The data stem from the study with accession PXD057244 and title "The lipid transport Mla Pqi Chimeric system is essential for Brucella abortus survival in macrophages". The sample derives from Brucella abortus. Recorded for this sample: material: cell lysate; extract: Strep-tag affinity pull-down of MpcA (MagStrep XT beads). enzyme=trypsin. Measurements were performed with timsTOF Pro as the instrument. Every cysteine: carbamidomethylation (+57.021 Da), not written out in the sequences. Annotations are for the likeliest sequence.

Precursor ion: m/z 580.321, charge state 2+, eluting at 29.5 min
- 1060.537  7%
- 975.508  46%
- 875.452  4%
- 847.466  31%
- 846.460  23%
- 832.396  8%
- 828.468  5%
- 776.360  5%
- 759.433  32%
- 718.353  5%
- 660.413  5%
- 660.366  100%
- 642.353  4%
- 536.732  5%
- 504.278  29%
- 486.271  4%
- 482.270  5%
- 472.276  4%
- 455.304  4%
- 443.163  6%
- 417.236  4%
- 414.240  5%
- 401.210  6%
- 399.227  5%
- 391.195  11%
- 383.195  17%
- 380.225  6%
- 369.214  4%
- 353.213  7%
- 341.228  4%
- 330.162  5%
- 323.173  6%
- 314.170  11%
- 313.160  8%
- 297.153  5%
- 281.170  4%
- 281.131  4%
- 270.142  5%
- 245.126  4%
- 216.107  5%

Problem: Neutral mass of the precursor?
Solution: The calculation (m/z − 1.00728) × 2 returns 1158.627 Da.

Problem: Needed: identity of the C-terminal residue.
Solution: The residue is arginine (R).

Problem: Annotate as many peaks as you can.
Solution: 391.195 y3, 504.278 y4, 660.366 y6, 759.433 y7, 380.225 y7(2+), 846.460 y8, 975.508 y9, 314.170 b3, 401.210 b4, 245.126 y2-17, 486.271 y4-18, 642.353 y6-18, 828.468 y8-18, 383.195 b4-18, 482.270 b5-18

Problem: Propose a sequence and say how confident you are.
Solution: ALESVGVLESR
Confidence: almost certain

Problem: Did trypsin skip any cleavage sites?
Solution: Missed sites: 0.

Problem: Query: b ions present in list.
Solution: b3 and b4.

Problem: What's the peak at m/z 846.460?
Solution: What appears at m/z 846.460 is y8, namely the last 8 residues (SVGVLESR), charge 1+.

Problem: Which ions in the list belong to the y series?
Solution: y3, y4, y6, y7, y8 and y9.